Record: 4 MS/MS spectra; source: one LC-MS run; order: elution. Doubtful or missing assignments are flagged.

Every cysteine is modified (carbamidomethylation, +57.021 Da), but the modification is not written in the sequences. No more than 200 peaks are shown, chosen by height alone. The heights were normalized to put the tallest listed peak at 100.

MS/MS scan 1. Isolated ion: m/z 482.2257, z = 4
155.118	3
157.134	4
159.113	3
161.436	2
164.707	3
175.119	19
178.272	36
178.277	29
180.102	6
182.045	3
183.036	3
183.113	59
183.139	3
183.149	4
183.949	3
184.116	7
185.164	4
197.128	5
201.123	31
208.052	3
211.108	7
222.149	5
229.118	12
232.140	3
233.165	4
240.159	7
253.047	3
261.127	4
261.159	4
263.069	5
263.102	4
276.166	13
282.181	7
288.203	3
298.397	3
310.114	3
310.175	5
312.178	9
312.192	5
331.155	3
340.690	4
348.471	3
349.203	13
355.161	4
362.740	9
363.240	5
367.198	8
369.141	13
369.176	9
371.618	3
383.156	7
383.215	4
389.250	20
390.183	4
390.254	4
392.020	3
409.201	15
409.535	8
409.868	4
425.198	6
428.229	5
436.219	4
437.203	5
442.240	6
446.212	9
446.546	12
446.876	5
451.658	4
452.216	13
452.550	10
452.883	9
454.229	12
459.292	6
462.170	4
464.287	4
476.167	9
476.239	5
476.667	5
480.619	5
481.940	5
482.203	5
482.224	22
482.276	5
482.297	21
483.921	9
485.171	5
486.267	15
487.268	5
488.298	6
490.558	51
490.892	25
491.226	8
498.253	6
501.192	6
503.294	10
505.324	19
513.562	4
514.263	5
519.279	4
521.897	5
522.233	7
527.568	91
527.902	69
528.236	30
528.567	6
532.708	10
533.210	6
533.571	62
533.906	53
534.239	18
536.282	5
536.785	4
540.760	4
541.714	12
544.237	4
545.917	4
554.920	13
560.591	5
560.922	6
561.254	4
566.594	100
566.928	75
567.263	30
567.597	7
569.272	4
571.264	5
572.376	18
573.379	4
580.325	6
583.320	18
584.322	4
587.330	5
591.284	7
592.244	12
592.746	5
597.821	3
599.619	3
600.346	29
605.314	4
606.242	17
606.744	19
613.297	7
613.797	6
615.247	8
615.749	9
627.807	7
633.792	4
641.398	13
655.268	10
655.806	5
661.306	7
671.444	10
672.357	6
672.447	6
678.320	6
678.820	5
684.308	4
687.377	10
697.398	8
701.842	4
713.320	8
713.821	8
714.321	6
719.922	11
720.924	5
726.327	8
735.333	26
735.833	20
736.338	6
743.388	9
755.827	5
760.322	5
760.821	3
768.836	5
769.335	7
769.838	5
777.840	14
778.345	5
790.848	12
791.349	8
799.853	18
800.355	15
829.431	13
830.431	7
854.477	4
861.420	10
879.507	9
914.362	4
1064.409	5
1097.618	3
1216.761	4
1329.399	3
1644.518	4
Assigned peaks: 175.12 -> y1+ +R; 276.17 -> y2+ +T; 389.25 -> y3+ +L; 503.29 -> y4+ +N; 600.35 -> y5+ +P; 697.40 -> y6+ +P; 349.20 -> y6++; 613.30 -> y10++; 735.33 -> y12++ +DE; 799.85 -> y13++ +E; 425.20 -> y14++++ +V; 229.12 -> b2+ +EV; 486.27 -> y4-NH3+; 583.32 -> y5-NH3+; 340.69 -> y6-NH3++; 726.33 -> y12-H2O++; 790.85 -> y13-H2O++; 211.11 -> b2-H2O+; 310.18 -> b3-H2O+; 1064.41 -> b9-H2O+; 201.12 -> a2+; 482.22 -> precursor++++; 390.25 -> y3+ M+1; 487.27 -> y4-NH3+ M+1; 584.32 -> y5-NH3+ M+1; 613.80 -> y10++ M+1; 735.83 -> y12++ M+1; 736.34 -> y12++ M+2; 791.35 -> y13-H2O++ M+1; 800.36 -> y13++ M+1
Top hit: EVVEDETELFPPNLTR and a calcium ion in place of two protons (+37.947 Da), position not fixed by the fragments
Estimated probability: 90%

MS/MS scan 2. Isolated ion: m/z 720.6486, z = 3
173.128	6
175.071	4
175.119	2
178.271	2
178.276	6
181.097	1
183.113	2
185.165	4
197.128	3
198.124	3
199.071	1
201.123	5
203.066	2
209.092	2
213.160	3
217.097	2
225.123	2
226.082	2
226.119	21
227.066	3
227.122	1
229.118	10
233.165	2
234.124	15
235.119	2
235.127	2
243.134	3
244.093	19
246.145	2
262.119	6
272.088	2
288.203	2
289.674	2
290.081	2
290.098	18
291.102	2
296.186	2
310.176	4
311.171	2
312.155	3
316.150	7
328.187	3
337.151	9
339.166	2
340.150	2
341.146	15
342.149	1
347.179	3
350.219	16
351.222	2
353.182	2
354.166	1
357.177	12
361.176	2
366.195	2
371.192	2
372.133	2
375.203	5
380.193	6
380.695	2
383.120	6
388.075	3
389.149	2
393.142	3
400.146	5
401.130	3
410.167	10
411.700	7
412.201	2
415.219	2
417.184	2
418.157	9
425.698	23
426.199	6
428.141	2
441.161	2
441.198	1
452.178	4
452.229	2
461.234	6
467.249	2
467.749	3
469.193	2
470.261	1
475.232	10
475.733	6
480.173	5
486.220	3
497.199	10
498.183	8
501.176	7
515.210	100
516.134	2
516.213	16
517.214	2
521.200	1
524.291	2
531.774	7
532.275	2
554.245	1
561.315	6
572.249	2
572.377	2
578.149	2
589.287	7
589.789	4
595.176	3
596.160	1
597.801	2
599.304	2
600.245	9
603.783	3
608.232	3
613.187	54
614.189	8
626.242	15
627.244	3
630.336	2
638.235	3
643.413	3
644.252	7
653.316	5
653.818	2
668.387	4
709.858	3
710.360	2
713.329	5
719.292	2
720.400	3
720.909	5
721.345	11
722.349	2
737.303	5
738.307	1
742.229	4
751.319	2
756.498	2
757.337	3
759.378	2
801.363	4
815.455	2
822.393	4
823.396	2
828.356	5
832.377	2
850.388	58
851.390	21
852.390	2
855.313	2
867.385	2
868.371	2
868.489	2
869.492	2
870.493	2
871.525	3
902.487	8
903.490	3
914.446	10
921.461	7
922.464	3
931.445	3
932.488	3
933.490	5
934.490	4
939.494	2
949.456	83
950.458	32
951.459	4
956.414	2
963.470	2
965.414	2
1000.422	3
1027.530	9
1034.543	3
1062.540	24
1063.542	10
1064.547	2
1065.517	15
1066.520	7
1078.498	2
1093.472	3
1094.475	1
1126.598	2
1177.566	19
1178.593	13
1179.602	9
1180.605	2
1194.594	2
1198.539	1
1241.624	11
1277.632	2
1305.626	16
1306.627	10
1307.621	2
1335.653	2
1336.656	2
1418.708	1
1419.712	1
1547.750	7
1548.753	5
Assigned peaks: 388.08 -> y3+ +DS(ph)S; 516.13 -> y4+ +Q; 613.19 -> y5+ +P; 742.23 -> y6+ +E; 855.31 -> y7+ +L; 213.16 -> b2+ +VI; 350.22 -> b3+ +H; 561.32 -> b5+ +PN; 361.18 -> b6++ +C; 850.39 -> b7+ +E; 425.70 -> b7++; 949.46 -> b8+ +V; 475.23 -> b8++; 1062.54 -> b9+ +L; 531.77 -> b9++; 1177.57 -> b10+ +D; 589.29 -> b10++; 1305.63 -> b11+ +Q; 653.32 -> b11++; 1418.71 -> b12+ +L; 709.86 -> b12++; 1547.75 -> b13+ +E; 175.07 -> y2-H3PO4+; 290.10 -> y3-H3PO4+; 418.16 -> y4-H3PO4+; 515.21 -> y5-H3PO4+; 595.18 -> y5-H2O+; 596.16 -> y5-NH3+; 644.25 -> y6-H3PO4+; 757.34 -> y7-H3PO4+; 1000.42 -> y9-H3PO4+; 832.38 -> b7-H2O+; 417.18 -> b7-NH3++; 931.45 -> b8-H2O+; 185.17 -> a2+; 822.39 -> a7+; 921.46 -> a8+; 1034.54 -> a9+; 1277.63 -> a11+; 198.12 -> internal PQ-CO; 201.12 -> internal EV-CO; 225.12 -> internal LE-H2O; 226.12 -> internal PQ; 229.12 -> internal EV; 235.12 -> internal HP; 243.13 -> internal LE; 244.09 -> internal DQ; 290.08 -> internal CE; 328.19 -> internal VLD; 341.15 -> internal PQD; 353.18 -> internal QLE-H2O; 357.18 -> internal LDQ; 371.19 -> internal QLE; 372.13 -> internal PNC; 389.15 -> internal CEV; 470.26 -> internal LDQL; 486.22 -> internal DQLE; 501.18 -> internal PNCE; 600.25 -> internal PNCEV; 713.33 -> internal PNCEVL; 227.12 -> internal PQ M+1; 291.10 -> y3-H3PO4+ M+1; 342.15 -> internal PQD M+1; 351.22 -> b3+ M+1; 426.20 -> b7++ M+1; 475.73 -> b8++ M+1; 516.21 -> y5-H3PO4+ M+1; 517.21 -> y5-H3PO4+ M+2; 532.28 -> b9++ M+1; 589.79 -> b10++ M+1; 614.19 -> y5+ M+1; 653.82 -> b11++ M+1; 710.36 -> b12++ M+1; 823.40 -> a7+ M+1; 851.39 -> b7+ M+1; 852.39 -> b7+ M+2; 922.46 -> a8+ M+1; 950.46 -> b8+ M+1; 951.46 -> b8+ M+2; 1063.54 -> b9+ M+1; 1064.55 -> b9+ M+2; 1306.63 -> b11+ M+1; 1307.62 -> b11+ M+2; 1419.71 -> b12+ M+1; 1548.75 -> b13+ M+1
Top hit: VIHPNCEVLDQLEPQDS(ph)S
Estimated probability: 55%
Competing matches: VIHPNCEVLDQLEPQDSS(ph) (confidence 45%)
Too few site-determining ions to place the modification firmly.

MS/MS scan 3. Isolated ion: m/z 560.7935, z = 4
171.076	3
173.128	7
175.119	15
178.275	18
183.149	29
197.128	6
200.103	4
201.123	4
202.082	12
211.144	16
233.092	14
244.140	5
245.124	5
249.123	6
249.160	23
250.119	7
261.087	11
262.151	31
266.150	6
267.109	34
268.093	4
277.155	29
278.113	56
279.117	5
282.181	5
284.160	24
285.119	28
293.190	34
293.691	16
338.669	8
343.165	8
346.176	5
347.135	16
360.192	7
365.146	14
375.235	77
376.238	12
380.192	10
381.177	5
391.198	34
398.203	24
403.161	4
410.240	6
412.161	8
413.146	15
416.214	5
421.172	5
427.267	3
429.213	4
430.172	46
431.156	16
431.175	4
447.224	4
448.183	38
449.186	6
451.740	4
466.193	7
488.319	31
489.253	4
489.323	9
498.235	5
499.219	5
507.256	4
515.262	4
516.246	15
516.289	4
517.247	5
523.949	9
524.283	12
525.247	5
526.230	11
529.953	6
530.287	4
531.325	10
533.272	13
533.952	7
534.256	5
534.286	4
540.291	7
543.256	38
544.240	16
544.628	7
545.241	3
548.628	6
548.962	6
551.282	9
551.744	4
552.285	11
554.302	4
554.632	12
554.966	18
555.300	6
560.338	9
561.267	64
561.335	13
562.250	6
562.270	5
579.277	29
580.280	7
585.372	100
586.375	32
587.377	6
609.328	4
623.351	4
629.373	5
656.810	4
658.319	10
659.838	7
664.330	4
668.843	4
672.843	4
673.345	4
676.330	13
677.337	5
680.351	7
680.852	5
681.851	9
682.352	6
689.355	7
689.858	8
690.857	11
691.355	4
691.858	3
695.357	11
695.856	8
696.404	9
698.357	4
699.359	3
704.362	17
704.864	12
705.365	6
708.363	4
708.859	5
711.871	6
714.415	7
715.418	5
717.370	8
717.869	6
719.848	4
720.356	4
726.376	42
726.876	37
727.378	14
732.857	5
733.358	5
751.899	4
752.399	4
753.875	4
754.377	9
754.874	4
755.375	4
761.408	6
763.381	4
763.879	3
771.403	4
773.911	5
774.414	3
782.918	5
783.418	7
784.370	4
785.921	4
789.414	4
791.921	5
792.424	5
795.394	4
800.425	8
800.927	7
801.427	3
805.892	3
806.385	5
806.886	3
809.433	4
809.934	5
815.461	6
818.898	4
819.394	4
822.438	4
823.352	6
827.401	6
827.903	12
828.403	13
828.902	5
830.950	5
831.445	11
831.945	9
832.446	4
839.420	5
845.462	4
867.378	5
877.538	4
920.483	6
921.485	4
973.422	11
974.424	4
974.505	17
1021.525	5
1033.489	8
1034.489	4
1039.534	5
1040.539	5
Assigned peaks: none
Top hit: unknown

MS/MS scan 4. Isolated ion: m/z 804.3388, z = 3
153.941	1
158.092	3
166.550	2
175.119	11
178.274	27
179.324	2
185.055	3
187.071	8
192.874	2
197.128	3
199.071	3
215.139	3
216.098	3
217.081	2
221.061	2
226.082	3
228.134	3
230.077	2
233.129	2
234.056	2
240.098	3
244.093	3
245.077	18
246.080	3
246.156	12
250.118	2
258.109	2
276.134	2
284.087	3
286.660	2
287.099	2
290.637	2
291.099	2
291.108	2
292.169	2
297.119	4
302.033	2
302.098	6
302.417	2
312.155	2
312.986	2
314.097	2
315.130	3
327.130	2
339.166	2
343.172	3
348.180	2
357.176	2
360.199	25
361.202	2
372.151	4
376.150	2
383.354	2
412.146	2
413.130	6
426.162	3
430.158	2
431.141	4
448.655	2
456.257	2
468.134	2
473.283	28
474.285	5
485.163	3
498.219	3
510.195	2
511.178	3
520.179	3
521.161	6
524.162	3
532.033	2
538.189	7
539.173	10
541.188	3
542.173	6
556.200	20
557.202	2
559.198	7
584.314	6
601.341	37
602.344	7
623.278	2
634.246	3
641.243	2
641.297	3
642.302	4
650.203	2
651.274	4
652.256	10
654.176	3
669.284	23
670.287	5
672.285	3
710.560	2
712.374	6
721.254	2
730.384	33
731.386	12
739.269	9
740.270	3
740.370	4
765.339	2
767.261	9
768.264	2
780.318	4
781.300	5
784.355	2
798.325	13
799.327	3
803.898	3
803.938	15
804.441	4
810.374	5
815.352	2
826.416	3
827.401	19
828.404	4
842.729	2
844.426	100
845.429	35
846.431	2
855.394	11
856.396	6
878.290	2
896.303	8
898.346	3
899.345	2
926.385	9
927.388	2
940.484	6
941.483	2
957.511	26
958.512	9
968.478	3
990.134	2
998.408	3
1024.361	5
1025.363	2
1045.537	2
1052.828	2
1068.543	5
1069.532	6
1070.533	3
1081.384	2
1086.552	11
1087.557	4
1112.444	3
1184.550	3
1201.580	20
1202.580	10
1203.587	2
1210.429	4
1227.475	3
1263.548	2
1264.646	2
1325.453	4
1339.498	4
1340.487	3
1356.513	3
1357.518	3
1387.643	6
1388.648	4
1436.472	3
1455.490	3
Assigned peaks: 175.12 -> y1+ +R; 246.16 -> y2+ +A; 360.20 -> y3+ +N; 473.28 -> y4+ +L; 601.34 -> y5+ +Q; 730.38 -> y6+ +E; 844.43 -> y7+ +N; 957.51 -> y8+ +I; 1086.55 -> y9+ +E; 1201.58 -> y10+ +D; 1387.64 -> y12+ +GE; 230.08 -> b2+ +NN(deam); 287.10 -> b3+ +G; 654.18 -> b6+ +ES(ph)A; 767.26 -> b7+ +I; 896.30 -> b8+ +E; 1024.36 -> b9+ +Q; 1081.38 -> b10+ +G; 1210.43 -> b11+ +E; 1325.45 -> b12+ +D; 158.09 -> y1-NH3+; 343.17 -> y3-NH3+; 456.26 -> y4-NH3+; 584.31 -> y5-NH3+; 712.37 -> y6-H2O+; 826.42 -> y7-H2O+; 827.40 -> y7-NH3+; 940.48 -> y8-NH3+; 1068.54 -> y9-H2O+; 1069.53 -> y9-NH3+; 1184.55 -> y10-NH3+; 485.16 -> b5-H3PO4+; 556.20 -> b6-H3PO4+; 669.28 -> b7-H3PO4+; 878.29 -> b8-H2O+; 926.39 -> b9-H3PO4+; 1112.44 -> b11-H3PO4+; 1227.48 -> b12-H3PO4+; 1356.51 -> b13-H3PO4+; 1436.47 -> b13-H2O+; 739.27 -> a7+; 187.07 -> internal GE; 216.10 -> internal NE-CO; 217.08 -> internal ED-CO; 226.08 -> internal NE-H2O; 228.13 -> internal IN; 240.10 -> internal EQ-H2O; 244.09 -> internal NE; 245.08 -> internal ED; 258.11 -> internal EQ; 284.09 -> internal N(deam)GE-H2O; 297.12 -> internal EQG-H2O; 302.10 -> internal N(deam)GE; 315.13 -> internal EQG; 339.17 -> internal EIN-H2O; 357.18 -> internal EIN; 372.15 -> internal NEQ; 430.16 -> internal QGED; 431.14 -> internal GEDE; 246.08 -> internal ED M+1; 361.20 -> y3+ M+1; 474.29 -> y4+ M+1; 557.20 -> b6-H3PO4+ M+1; 602.34 -> y5+ M+1; 670.29 -> b7-H3PO4+ M+1; 731.39 -> y6+ M+1; 740.27 -> a7+ M+1; 768.26 -> b7+ M+1; 828.40 -> y7-NH3+ M+1; 845.43 -> y7+ M+1; 846.43 -> y7+ M+2; 927.39 -> b9-H3PO4+ M+1; 941.48 -> y8-NH3+ M+1; 958.51 -> y8+ M+1; 1025.36 -> b9+ M+1; 1070.53 -> y9-NH3+ M+1; 1087.56 -> y9+ M+1; 1202.58 -> y10+ M+1; 1203.59 -> y10+ M+2; 1357.52 -> b13-H3PO4+ M+1; 1388.65 -> y12+ M+1
Top hit: NN(deam)GES(ph)AIEQGEDEINEQLNAR
Estimated probability: 50%
Competing matches: N(deam)NGES(ph)AIEQGEDEINEQLNAR (confidence 35%)

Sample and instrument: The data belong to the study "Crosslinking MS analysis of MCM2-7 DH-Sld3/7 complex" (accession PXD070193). The sample originates from Saccharomyces cerevisiae. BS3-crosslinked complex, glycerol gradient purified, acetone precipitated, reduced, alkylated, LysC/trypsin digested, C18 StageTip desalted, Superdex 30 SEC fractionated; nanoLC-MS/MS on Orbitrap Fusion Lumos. Conditions of this sample: run type: fraction series; material: purified MCM2-7 double hexamer-Sld3/Sld7 protein complex; treatment: BS3 crosslinking; dose: 5 mM BS3; extract: tryptic peptides, size exclusion enriched crosslinked peptides; fraction: SEC fraction 10. Digestion enzyme: trypsin. These spectra were measured on Orbitrap Fusion Lumos.